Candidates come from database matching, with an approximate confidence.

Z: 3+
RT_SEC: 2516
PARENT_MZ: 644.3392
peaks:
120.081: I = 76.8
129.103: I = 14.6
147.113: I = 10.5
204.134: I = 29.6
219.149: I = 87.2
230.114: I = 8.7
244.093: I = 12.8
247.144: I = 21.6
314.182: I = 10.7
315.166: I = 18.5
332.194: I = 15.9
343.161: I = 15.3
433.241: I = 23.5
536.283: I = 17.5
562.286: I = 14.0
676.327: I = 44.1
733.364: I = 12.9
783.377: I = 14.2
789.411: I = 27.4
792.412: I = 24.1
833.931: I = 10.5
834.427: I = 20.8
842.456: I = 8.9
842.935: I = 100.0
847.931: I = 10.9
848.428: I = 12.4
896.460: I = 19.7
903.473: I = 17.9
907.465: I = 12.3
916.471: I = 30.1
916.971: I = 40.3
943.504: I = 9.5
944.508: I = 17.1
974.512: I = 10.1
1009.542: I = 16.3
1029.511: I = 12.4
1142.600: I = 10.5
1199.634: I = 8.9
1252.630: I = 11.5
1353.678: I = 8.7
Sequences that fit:
1) VFTNNRPEAIINETQGK [0.99]
Elemental formula: C83H135N25O28; Calculated monoisotopic mass: 1929.9908 Da; Share of listed intensity explained: 77%; Bonds covered: 12 of 16; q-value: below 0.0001; From protein: DNA methylase N-4/N-6 (Moth_0639, Q2RKS2); Taxon: Moorella thermoacetica; Observed mass: 1929.996 Da
Interpreted peaks: immonium F 120.081, y1-H2O 129.103, y1 147.113, y2 204.134, a2 219.149, TQ internal 230.114, NE internal 244.093, b2 247.144, y3-H2O 314.182, y3-NH3 315.166, y3 332.194, y4 433.241, y5 562.286, y6 676.327, y7 789.411, y14(2+) 792.412, y15-H2O(2+) 833.931, y15-NH3(2+) 834.427, y15(2+) 842.935, y16-H2O(2+) 907.465, y16(2+) 916.471, y16(2+) M+1 916.971, b9 1029.511, b10 1142.600, y11 1199.634

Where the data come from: Origin (species): Moorella thermoacetica ATCC 39073. The sample: strain: ATCC 39073. Digested with trypsin. Fragmentation by HCD; spectra measured on Orbitrap Fusion Lumos.